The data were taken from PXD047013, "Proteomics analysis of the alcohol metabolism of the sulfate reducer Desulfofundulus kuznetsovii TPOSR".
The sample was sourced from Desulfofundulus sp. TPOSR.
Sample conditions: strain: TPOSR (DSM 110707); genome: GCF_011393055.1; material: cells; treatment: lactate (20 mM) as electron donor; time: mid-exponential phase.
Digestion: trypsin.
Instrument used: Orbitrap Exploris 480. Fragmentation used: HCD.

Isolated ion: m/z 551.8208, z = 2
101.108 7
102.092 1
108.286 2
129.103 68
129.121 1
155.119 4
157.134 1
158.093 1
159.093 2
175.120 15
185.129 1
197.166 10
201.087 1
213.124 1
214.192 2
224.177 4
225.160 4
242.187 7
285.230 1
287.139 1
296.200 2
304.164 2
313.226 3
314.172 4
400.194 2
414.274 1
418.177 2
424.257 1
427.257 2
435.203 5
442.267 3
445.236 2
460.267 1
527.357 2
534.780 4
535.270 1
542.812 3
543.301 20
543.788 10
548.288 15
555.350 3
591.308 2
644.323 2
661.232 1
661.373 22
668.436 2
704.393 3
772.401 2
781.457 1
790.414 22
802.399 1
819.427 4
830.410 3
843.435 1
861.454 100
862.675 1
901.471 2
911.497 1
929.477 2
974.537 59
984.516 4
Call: KLAEIIMER
Estimated confidence: near certain
Elemental formula: C48H87N13O14S
Theoretical neutral mass: 1101.6216 Da
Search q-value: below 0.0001
Observed mass: 1101.627 Da
Annotation:
m/z 175.120: y_1
m/z 304.164: y_2
m/z 435.203: y_3
m/z 548.288: y_4
m/z 661.373: y_5
m/z 790.414: y_6
m/z 861.454: y_7
m/z 974.537: y_8
m/z 242.187: b_2
m/z 313.226: b_3
m/z 442.267: b_4
m/z 555.350: b_5
m/z 668.436: b_6
m/z 158.093: y_1-NH3
m/z 287.139: y_2-NH3
m/z 418.177: y_3-NH3
m/z 772.401: y_6-H2O
m/z 843.435: y_7-H2O
m/z 224.177: b_2-H2O
m/z 225.160: b_2-NH3
m/z 296.200: b_3-NH3
m/z 424.257: b_4-H2O
m/z 213.124: b_4-NH3(2+)
m/z 911.497: b_8-NH3
m/z 101.108: a_1
m/z 214.192: a_2
m/z 285.230: a_3
m/z 414.274: a_4
m/z 527.357: a_5
m/z 542.812: p-H2O(2+)
m/z 157.134: internal LA-CO
m/z 185.129: internal LA
m/z 201.087: internal AE
m/z 314.172: internal LAE
m/z 427.257: internal LAEI